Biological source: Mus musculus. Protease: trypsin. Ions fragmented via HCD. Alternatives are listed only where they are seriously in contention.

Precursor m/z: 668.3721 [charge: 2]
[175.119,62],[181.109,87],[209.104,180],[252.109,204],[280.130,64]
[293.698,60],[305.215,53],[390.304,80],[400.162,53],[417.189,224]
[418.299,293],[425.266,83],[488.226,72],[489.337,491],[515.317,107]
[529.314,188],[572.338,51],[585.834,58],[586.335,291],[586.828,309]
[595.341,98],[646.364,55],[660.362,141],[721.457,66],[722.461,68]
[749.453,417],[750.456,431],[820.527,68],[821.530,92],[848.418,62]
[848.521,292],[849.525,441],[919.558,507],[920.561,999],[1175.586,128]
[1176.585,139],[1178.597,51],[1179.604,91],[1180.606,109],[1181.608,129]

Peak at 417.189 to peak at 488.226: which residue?
Here the gap is 71.037, a match for alanine (A) with its residue mass of 71.037.

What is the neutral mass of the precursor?
With 1.00728 as the proton mass, (m/z − 1.00728) × 2 = 1334.730 Da.

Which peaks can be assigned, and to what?
280.13 (y2+) | 417.19 (y3+) | 488.23 (y4+) | 418.30 (b1+) | 489.34 (b2+) | 749.45 (b4+) | 848.52 (b5+) | 919.56 (b6+) | 585.83 (b8++) | 400.16 (y3-NH3+) | 390.30 (a1+) | 721.46 (a4+) | 820.53 (a5+) | 305.22 (intact tag)

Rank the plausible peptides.
[+304.2071]-IAPYVAHNF
Assignment confidence: 99%

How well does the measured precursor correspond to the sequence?
m/z (calc) = 668.3727; error = -0.8 ppm.

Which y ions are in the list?
y2, y3 and y4.

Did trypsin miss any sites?
There are none.